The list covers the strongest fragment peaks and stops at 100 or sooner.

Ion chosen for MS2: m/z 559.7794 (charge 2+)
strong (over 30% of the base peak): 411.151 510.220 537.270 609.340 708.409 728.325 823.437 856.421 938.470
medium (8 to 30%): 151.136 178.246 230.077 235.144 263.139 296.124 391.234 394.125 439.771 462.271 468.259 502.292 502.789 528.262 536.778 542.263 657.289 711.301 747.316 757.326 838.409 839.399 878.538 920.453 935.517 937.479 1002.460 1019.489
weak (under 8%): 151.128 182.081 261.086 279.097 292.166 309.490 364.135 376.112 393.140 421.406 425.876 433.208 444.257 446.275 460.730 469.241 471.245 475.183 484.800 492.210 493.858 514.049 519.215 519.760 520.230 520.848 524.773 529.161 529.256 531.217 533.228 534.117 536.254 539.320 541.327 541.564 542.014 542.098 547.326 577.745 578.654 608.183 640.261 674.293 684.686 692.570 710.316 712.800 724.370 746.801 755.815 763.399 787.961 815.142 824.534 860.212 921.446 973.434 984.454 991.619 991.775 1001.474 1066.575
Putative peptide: VYKAFVDNY
Chance of being right: 0.99
Other candidates: none found
Chemical formula: C54H75N11O15
Cleavages seen: 8 of 8
Protein match: Active breakpoint cluster region-related protein (ABR, Q12979)
Residues: 183-191
Observed mass: 1117.544 Da
Order not fixed by the main ion series: none
Peak labels:
182.08  y_1
296.12  y_2
411.15  y_3
510.22  y_4
657.29  y_5
728.33  y_6
856.42  y_7
1019.49  y_8
263.14  b_2
391.23  b_3
462.27  b_4
609.34  b_5
708.41  b_6
823.44  b_7
937.48  b_8
469.24  b_8++
279.10  y_2-NH3
393.14  y_3-H2O
394.13  y_3-NH3
492.21  y_4-H2O
640.26  y_5-NH3
710.32  y_6-H2O
711.30  y_6-NH3
838.41  y_7-H2O
839.40  y_7-NH3
1001.47  y_8-H2O
1002.46  y_8-NH3
444.26  b_4-H2O
920.45  b_8-NH3
460.73  b_8-NH3++
235.14  a_2
230.08  int. DN
292.17  int. YK
433.21  int. AFVD
446.28  int. KAFV

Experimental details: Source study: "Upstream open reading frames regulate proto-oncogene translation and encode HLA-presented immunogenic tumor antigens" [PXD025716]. The sample is from Homo sapiens. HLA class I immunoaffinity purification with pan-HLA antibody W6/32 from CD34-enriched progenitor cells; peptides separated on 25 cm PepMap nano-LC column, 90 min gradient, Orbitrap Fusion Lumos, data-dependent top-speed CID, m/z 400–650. Sample details: material: CD34-enriched hematopoietic progenitor cells from mobilized blood; clinical group: benign (no hematological malignancy); extract: HLA class I peptides (W6/32 immunoaffinity); method: nano-LC-MS/MS, Orbitrap Fusion Lumos, CID, positive. Digestion enzyme: none used. The fragmentation method was CID.